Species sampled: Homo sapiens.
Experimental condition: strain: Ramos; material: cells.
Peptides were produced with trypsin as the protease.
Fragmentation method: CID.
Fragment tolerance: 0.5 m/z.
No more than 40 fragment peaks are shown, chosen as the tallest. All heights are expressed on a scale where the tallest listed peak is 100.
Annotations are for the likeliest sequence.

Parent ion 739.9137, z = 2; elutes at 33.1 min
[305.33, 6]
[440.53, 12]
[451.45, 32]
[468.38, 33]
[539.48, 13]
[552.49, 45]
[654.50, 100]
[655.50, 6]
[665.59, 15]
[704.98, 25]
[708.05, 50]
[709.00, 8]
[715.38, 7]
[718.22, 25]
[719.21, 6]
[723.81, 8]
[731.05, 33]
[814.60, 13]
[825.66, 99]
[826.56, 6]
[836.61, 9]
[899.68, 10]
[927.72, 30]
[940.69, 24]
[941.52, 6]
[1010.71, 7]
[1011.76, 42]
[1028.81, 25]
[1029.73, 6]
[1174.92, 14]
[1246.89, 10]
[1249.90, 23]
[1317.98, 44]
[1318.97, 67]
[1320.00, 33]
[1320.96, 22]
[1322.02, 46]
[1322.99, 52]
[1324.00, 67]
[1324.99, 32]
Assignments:
440.53  a1
451.45  y1
468.38  b1
539.48  b2
552.49  y2
654.50  b3
655.50  b3 isotope
665.59  y3
731.05  parent-H2O++
814.60  b4
825.66  y4
826.56  y4 isotope
899.68  a5
927.72  b5
940.69  y5
941.52  y5 isotope
1010.71  b6-H2O
1011.76  y6
1028.81  b6
1029.73  b6 isotope
Peptide call: [+304.2071]-YADC[+57.0215]ITK[+304.2071] [0.99]
Modifications: a TMTpro tag on the N-terminus, carbamidomethylation on C4 and a TMTpro tag on K7; Formula: C53[13C]14H109N11[15N]4O19S; Precursor mass error: +2.2 ppm; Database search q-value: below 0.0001; Source protein: Sentrin-specific protease 1 (SENP1, Q9P0U3); Position in protein: 610-616; Species: Homo sapiens; Order not fixed by the main ion series: none